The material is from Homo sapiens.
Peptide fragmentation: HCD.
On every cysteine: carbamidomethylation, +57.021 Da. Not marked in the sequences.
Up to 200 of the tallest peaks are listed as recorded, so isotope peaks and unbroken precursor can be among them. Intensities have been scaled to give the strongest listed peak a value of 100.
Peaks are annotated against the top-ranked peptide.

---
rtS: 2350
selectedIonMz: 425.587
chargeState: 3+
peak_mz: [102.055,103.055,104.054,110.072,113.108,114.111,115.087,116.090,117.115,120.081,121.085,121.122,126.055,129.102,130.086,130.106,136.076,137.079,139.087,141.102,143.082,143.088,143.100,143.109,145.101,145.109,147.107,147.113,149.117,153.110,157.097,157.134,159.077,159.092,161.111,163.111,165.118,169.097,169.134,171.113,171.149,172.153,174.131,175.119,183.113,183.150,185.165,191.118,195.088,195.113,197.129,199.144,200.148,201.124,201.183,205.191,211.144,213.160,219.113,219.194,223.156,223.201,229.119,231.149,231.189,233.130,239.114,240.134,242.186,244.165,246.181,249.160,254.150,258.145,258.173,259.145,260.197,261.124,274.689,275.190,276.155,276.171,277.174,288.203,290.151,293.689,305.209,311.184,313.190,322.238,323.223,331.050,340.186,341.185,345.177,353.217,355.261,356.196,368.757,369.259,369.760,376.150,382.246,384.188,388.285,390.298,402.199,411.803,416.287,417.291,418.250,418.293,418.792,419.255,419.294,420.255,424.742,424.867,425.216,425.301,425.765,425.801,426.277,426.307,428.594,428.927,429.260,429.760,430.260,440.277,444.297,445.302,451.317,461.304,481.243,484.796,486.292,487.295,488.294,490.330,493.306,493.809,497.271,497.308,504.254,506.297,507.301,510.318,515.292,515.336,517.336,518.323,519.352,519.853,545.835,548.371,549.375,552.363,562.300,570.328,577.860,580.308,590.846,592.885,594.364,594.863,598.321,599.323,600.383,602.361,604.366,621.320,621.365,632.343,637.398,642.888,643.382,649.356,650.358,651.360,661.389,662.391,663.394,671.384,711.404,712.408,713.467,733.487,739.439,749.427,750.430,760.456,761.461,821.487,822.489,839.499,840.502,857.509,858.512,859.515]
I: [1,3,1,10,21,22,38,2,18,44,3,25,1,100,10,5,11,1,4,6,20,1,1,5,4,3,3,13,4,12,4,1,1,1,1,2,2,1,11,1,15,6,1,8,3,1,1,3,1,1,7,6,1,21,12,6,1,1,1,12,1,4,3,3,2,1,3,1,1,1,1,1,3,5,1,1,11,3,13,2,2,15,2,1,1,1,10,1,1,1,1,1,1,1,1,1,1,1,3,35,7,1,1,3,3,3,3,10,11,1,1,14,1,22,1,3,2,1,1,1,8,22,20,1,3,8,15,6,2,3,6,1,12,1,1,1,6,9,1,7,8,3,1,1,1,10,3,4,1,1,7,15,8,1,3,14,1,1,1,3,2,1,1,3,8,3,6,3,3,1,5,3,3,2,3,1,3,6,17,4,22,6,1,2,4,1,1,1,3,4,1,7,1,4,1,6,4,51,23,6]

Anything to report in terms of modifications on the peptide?
No, none.

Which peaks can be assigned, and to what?
mz,ion
115.09,a2
116.09,a2 iso1
120.08,immonium F
121.09,immonium F iso1
129.10,y1-H2O
130.09,y1-NH3
130.11,y1-H2O iso1
143.08,b2
147.11,y1
240.13,int. TGV-H2O
242.19,y2-H2O
254.15,int. PVG
258.15,int. TGV
259.15,int. TGV iso1
260.20,y2
290.15,b3
341.19,int. PVGS
345.18,int. VGST
382.25,int. KPVG
416.29,y4
417.29,y4 iso1
418.25,b4
429.26,y9(2+)
429.76,y9(2+) iso1
430.26,y9(2+) iso2
484.80,y10-NH3(2+)
493.31,y10(2+)
493.81,y10(2+) iso1
517.34,y5
602.36,y12(2+)
604.37,y6
643.38,y7-H2O
661.39,y7
662.39,y7 iso1
663.39,y7 iso2
671.38,b7
760.46,y8
761.46,y8 iso1
839.50,y9-H2O
840.50,y9-H2O iso1
857.51,y9
858.51,y9 iso1
859.52,y9 iso2

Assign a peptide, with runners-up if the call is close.
AAFKPVGSTGVIK (prob. 0.99)

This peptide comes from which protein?
PDZ and LIM domain protein 5 (PDLIM5, Q96HC4), residues 347 to 359.

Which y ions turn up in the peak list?
y1, y2, y4, y5, y6, y7, y8, y9, y10 and y12.